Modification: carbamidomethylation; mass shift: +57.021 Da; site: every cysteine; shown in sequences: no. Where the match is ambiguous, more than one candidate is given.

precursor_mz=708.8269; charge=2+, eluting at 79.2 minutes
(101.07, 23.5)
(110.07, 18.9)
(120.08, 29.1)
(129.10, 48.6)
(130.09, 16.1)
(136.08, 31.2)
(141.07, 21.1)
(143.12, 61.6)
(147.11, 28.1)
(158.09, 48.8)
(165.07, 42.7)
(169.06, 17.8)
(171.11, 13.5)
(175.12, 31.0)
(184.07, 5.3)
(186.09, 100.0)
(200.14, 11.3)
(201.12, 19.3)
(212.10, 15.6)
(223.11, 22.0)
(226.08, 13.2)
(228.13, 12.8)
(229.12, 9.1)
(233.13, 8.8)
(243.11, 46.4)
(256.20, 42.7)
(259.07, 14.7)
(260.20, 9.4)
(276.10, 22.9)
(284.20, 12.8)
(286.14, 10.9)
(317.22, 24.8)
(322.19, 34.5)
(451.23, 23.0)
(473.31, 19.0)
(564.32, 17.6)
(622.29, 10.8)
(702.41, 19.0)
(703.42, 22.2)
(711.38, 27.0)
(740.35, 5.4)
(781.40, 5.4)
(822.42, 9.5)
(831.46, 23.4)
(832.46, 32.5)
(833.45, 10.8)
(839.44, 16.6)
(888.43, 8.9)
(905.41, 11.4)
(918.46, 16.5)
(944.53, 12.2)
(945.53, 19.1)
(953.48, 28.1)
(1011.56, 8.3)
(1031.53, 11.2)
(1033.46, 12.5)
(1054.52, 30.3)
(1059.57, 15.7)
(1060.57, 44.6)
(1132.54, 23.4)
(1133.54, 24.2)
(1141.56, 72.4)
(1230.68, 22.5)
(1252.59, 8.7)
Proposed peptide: M(+15.99)QSTNQFLEFR - highly likely
Modified residues: oxidation on M1 | Molecular formula: C61H93N17O20S | Theoretical neutral mass: 1415.6503 Da | Share of listed intensity explained: 31% | Cleavages seen: 9 of 10 | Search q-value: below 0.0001 | From protein: Uncharacterized protein (MEDL_9881, A0A8S3QHI9) | Observed mass: 1415.639 Da | Order taken from the database: M1-Q2
Fragment assignments:
imm Q 101.07
imm F 120.08
y1-NH3 158.09
y1 175.12
b2-CH4SO 212.10
b2-NH3 259.07
b2 276.10
y2 322.19
y3 451.23
y4 564.32
y5 711.38
y6-NH3 822.42
y6 839.44
y7 953.48
y8 1054.52
y9 1141.56
y10-NH3 1252.59

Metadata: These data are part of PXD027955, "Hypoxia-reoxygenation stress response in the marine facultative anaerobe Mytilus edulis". Organism of origin: Mytilus edulis. The sample: material: digestive gland mitochondria; extract: phosphoprotein enrichment; treatment: normoxic control. The enzyme used for digestion was trypsin. The instrument in this experiment was Q Exactive.